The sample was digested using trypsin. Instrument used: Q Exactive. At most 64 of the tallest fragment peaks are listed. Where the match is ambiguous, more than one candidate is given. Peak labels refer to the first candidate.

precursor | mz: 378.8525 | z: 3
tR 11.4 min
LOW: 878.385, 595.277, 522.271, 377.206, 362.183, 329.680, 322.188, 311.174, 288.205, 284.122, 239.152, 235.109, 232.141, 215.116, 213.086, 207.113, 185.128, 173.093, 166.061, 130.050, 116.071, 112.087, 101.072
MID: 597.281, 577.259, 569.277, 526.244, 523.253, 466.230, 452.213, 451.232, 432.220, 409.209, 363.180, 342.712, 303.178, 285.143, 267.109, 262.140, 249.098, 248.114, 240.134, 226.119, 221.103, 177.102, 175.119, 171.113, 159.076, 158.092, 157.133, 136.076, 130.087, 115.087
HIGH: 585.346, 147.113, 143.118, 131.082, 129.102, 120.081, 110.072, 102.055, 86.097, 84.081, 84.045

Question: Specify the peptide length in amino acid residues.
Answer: Number of residues: 10.

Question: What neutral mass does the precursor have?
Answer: Subtract 1.00728 from the m/z and multiply the result by 3: 1133.536 Da.

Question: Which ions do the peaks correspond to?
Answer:
147.113,y1
262.140,y2
409.209,y3
466.230,y4
595.277,y5
878.385,y8
129.102,y1-H2O
130.087,y1-NH3
577.259,y5-H2O
239.152,b2-H2O
240.134,b2-NH3
120.081,b2-H2O++
451.232,b4-H2O
452.213,b4-NH3
226.119,b4-H2O++
522.271,b5-H2O
523.253,b5-NH3
101.072,a1
284.122,PDA internal
84.045,immonium E-H2O
84.081,immonium K-NH3
102.055,immonium E

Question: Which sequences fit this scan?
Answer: QKPDAEGFDK - near certain